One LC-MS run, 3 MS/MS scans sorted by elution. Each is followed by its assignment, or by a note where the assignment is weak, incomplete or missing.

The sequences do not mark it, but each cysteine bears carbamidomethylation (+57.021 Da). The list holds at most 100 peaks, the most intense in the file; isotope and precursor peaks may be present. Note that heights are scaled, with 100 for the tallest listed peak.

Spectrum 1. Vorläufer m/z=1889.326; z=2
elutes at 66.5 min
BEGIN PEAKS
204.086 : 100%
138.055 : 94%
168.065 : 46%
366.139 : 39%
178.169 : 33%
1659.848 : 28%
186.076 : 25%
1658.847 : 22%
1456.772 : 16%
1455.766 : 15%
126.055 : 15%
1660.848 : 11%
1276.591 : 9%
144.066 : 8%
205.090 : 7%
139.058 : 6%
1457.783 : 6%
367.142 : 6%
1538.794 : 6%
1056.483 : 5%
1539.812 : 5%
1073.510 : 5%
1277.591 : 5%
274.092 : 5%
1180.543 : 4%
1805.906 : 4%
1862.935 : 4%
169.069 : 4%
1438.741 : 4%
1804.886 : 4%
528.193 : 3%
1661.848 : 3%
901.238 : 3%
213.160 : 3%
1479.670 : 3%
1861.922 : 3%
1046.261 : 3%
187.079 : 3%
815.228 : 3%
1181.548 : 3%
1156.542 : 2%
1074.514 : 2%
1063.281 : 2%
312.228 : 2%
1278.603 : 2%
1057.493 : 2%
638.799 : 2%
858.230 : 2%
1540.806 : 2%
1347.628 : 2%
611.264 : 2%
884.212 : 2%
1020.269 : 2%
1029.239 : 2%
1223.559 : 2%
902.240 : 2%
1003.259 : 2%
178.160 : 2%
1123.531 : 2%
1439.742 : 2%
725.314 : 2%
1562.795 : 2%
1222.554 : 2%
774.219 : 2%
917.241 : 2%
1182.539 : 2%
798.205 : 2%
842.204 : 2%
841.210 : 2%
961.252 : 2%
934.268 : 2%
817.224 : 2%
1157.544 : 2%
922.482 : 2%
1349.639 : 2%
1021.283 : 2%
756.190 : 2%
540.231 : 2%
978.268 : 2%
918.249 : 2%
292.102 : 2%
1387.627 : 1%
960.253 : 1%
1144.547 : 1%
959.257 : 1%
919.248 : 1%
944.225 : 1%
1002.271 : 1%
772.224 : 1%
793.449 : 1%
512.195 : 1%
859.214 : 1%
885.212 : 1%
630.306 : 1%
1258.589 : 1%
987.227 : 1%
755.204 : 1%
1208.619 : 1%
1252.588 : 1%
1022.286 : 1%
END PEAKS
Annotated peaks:
HexNAc fragment	138.06
HexNAc fragment 13C	139.06
HexNAc fragment	144.07
HexNAc-2H2O	168.07
HexNAc-2H2O 13C	169.07
HexNAc-H2O	186.08
HexNAc-H2O 13C	187.08
HexNAc	204.09
HexNAc 13C	205.09
b2	213.16
b3	312.23
HexHexNAc	366.14
HexHexNAc 13C	367.14
HexHexNAcFuc	512.20
Hex2HexNAc	528.19
PPSEE internal	540.23
PPSEEA internal	611.26
b8	793.45
b9	922.48
y10-NH3	1056.48
y10-NH3 13C	1057.49
y10	1073.51
y10 13C	1074.51
y11	1144.55
b12	1208.62
Y0	1455.77
Y0 13C	1456.77
Y0 13C2	1457.78
Y1	1658.85
Y1 13C	1659.85
Y1 13C2	1660.85
Y1 13C3	1661.85
Y2	1861.92
Y2 13C	1862.94
Possible peptides:
#1 VLVAPPSEEANTTK, glycosylated (about 2321 Da of glycan, composition uncertain), taking the precursor as the M+1 isotope peak (probable, 90%)

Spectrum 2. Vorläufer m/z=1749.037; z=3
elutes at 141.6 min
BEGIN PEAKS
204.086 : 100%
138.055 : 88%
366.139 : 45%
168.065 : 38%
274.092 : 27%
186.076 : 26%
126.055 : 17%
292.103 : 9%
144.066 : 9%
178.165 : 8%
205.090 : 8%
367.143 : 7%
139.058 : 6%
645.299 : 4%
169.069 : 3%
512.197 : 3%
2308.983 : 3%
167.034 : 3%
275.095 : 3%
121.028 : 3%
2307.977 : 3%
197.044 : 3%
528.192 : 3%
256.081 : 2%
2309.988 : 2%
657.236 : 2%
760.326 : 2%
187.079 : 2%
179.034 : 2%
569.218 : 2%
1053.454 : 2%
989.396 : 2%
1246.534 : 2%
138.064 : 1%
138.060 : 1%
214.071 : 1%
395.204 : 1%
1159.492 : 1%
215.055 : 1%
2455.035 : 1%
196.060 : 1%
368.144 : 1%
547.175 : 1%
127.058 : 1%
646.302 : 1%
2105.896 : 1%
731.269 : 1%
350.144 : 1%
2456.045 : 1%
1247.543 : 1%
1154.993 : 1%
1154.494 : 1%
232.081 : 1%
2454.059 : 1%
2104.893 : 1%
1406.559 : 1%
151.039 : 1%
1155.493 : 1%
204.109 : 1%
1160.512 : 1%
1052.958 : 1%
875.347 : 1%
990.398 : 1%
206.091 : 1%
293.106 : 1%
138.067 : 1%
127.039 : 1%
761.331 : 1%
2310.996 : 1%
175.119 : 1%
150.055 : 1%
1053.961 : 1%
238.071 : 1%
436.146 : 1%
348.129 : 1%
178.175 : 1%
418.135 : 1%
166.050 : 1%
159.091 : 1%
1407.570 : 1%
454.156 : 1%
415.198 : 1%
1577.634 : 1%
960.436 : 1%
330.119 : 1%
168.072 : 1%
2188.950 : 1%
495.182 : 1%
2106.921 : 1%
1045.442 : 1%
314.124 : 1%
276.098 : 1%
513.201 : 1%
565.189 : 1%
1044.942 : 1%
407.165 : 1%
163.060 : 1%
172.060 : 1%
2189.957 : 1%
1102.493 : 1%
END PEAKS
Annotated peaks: -
Possible peptides: no confident match

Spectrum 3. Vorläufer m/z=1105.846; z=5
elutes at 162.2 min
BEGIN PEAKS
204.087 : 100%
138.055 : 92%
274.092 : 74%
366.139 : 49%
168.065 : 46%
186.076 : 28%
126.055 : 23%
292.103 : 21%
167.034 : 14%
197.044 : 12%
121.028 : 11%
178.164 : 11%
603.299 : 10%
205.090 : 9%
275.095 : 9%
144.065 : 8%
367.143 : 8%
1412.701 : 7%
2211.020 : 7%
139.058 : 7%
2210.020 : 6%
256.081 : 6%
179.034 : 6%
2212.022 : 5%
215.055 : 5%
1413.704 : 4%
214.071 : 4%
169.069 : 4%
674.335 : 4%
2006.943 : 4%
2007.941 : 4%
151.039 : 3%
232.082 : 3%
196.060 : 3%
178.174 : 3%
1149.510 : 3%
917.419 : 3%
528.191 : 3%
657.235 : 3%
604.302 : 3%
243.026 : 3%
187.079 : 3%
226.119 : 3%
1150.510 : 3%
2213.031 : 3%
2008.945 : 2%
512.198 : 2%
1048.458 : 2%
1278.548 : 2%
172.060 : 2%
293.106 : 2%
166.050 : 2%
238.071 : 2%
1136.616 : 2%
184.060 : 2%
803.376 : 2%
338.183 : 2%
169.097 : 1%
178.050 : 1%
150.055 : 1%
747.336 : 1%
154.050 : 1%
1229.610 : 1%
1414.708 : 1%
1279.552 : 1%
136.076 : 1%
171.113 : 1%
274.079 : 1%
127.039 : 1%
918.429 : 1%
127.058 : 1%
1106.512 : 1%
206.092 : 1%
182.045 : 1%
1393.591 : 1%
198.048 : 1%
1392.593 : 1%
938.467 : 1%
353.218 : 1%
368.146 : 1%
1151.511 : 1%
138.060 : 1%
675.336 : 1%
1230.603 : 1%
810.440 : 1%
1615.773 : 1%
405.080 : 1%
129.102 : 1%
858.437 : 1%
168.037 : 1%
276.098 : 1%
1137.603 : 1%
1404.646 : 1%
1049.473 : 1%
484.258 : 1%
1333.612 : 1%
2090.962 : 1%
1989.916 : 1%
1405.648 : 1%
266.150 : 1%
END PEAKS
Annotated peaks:
y1-H2O	129.10
HexNAc fragment	138.06
HexNAc fragment 13C	139.06
HexNAc fragment	144.07
HexNAc-2H2O	168.07
HexNAc-2H2O 13C	169.07
AP internal	169.10
b2	171.11
HexNAc-H2O	186.08
HexNAc-H2O 13C	187.08
HexNAc	204.09
HexNAc 13C	205.09
HexNAc 13C2	206.09
NeuAc-H2O	274.09
NeuAc-H2O 13C	275.10
NeuAc-H2O 13C2	276.10
NeuAc	292.10
NeuAc 13C	293.11
b4-H2O	353.22
HexHexNAc	366.14
HexHexNAc 13C	367.14
HexHexNAc 13C2	368.15
b5-H2O	484.26
HexHexNAcFuc	512.20
Hex2HexNAc	528.19
y5	603.30
y5 13C	604.30
HexHexNAcNeuAc	657.24
y6	674.34
y6 13C	675.34
y7	803.38
b8	858.44
y8	917.42
y8 13C	918.43
y9	1048.46
y10	1149.51
y10 13C	1150.51
y10 13C2	1151.51
y11	1278.55
y11 13C	1279.55
b12	1333.61
y12	1392.59
y12 13C	1393.59
b13	1404.65
b13 13C	1405.65
Y0	2006.94
Y0 13C	2007.94
Y0 13C2	2008.95
Y1	2210.02
Y1 13C	2211.02
Y1 13C2	2212.02
Y1 13C3	2213.03
Possible peptides:
#1 AVISMLNETMNEAPEETK with an N-glycan of about 3518 Da, composition not settled (probable, 90%)

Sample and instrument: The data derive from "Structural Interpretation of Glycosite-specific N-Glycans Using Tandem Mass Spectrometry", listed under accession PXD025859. The study develops StrucGP, an algorithm for interpreting site-specific N-glycan structures on intact glycopeptides from tandem mass spectra. Intact glycopeptides from mouse brain, Drosophila cells and a mixture of four standard glycoproteins were analysed, using different combinations of desalting and enrichment columns and exoglycosidase digestions (sialidase, fucosidase, hexosaminidase, galactosidase) to validate the structure assignments. Experimental condition: organism: Mus musculus; material: brain; treatment: untreated; extract: C18 desalting, MAX then HILIC glycopeptide enrichment. Cleaved with trypsin. Peptides were fragmented with HCD and the spectra were recorded on Orbitrap Fusion Lumos.